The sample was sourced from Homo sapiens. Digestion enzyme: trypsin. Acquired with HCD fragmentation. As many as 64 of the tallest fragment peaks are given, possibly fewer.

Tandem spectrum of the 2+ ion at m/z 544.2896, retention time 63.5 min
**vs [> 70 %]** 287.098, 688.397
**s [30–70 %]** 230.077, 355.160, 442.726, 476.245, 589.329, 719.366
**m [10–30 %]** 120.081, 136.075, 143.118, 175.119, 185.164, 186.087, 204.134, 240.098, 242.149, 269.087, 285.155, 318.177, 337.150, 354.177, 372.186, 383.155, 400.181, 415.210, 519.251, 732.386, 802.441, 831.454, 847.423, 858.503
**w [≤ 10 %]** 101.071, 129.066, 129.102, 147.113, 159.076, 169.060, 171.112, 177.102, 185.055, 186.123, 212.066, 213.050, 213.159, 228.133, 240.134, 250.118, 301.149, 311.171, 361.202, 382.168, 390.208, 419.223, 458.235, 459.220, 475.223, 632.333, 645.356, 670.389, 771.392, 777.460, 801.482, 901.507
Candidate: DNGIVLGTNGK (0.99)
Calculated mass: 1086.5669 Da | Precursor mass error: -2.1 ppm | Matched intensity: 57% | Source protein: Carbohydrate sulfotransferase 5 (CHST5, Q9GZS9) | Position in protein: 243-253 | Precursor neutral mass: 1086.565 Da
Fragment assignments:
* 147.113 = y1
* 204.134 = y2
* 318.177 = y3
* 419.223 = y4
* 476.245 = y5
* 589.329 = y6
* 688.397 = y7
* 801.482 = y8
* 858.503 = y9
* 230.077 = b2
* 287.098 = b3
* 400.181 = b4
* 129.102 = y1-H2O
* 186.123 = y2-H2O
* 301.149 = y3-NH3
* 458.235 = y5-H2O
* 459.220 = y5-NH3
* 670.389 = y7-H2O
* 212.066 = b2-H2O
* 213.050 = b2-NH3
* 269.087 = b3-H2O
* 382.168 = b4-H2O
* 383.155 = b4-NH3
* 372.186 = a4
* 143.118 = internal GI-CO
* 159.076 = internal GT
* 171.112 = internal GI
* 185.164 = internal IV-CO
* 213.159 = internal IV
* 285.155 = internal NGI